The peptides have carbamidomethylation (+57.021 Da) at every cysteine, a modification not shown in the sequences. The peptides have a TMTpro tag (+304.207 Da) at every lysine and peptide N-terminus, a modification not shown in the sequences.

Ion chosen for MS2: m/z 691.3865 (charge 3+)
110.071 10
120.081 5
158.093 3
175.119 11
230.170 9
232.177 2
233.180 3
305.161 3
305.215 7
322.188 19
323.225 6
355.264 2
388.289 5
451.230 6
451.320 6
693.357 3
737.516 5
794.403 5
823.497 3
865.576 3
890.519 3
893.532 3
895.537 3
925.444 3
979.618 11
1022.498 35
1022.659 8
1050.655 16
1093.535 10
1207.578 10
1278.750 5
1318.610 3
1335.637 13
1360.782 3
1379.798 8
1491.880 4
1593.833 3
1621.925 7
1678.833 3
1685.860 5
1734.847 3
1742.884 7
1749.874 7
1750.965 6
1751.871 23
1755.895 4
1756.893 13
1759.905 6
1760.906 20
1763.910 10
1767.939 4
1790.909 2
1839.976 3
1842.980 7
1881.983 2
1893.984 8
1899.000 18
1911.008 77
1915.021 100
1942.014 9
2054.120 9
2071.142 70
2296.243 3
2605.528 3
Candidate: KQNAPMTLEEFR (prob. 99%)
Modifications: only the fixed ones; Molecular formula: C79[13C]14H152N20[15N]4O26S; Monoisotopic mass: 2071.1381 Da; Error: -0.2 ppm; Backbone bonds with an ion: 10 of 11; Order not fixed by the main ion series: L8-E9
Fragment assignments: 175.119 y1, 322.188 y2, 451.230 y3, 693.357 y5, 794.403 y6, 925.444 y7, 1022.498 y8, 1093.535 y9, 1207.578 y10, 1335.637 y11, 737.516 b1, 865.576 b2, 979.618 b3, 1050.655 b4, 1278.750 b6, 1379.798 b7, 1621.925 b9, 1750.965 b10, 158.093 y1-NH3, 305.161 y2-NH3, 1318.610 y11-NH3, 1022.659 a4, 120.081 immonium F, 305.215 whole tag

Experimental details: The analysed material came from Rattus norvegicus. The sample: material: hippocampus; time: young adult (8 weeks old at start); tmt mix: ethanol gavage and water gavage rats; fraction: 6. Cleavage enzyme: trypsin. Acquired on Q Exactive HF.